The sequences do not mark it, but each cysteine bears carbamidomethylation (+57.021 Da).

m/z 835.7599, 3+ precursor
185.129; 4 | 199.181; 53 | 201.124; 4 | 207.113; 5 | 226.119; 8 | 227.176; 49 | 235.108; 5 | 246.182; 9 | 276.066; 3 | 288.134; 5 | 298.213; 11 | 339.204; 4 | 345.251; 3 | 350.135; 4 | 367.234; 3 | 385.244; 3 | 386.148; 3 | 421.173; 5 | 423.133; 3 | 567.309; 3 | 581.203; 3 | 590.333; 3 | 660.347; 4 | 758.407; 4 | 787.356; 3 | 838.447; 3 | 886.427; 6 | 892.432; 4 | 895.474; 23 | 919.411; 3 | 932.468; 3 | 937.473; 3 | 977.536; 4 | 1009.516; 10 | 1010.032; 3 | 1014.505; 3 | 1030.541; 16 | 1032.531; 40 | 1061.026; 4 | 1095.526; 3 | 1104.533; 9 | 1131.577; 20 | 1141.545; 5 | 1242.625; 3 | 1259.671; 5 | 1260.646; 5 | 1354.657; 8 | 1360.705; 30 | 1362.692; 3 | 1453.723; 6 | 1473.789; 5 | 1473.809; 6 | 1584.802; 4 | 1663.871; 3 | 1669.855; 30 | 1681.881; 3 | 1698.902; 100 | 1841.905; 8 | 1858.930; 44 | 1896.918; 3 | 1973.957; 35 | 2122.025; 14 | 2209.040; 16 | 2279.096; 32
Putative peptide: LLASFDCPQLTQVHGFTNMVVK
Posterior probability: 99%
Chemical formula: C112H177N29O32S2 | Theoretical neutral mass: 2504.2556 Da | Precursor error: +0.9 ppm | Matched intensity: 72% | Backbone bonds with an ion: 14 of 21 | Measured neutral mass: 2504.258 Da | Stretches of unproven order: P8-Q9, T11-V13, F16-T17, N18-M19, V21-K22
Peak labels: {"185.129": "LA internal", "199.181": "a2", "207.113": "SF-CO internal", "226.119": "PQ internal", "227.176": "b2", "235.108": "SF internal", "246.182": "y2", "276.066": "DC internal", "298.213": "b3", "339.204": "PQL internal", "345.251": "y3", "350.135": "SFD internal", "367.234": "b4-H2O", "385.244": "b4", "386.148": "CPQ internal", "421.173": "ASFD internal", "423.133": "FDC internal", "590.333": "y5", "838.447": "y7", "895.474": "y8", "1032.531": "y9", "1061.026": "y18^2", "1095.526": "y19-H2O^2", "1104.533": "y19^2", "1242.625": "y11-NH3", "1360.705": "y12", "1473.789": "y13", "1681.881": "y15-NH3", "1698.902": "y15", "1841.905": "y16-NH3", "1858.930": "y16", "1973.957": "y17", "2279.096": "y20"}

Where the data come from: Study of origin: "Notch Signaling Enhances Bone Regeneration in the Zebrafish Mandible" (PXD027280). Taxon: Danio rerio. Conditions of this sample: material: regenerating mandible tissue. The sample was digested using trypsin. Acquisition instrument: Q Exactive HF. Fragment peaks have been charge-reduced to 1+ wherever their charge could be determined.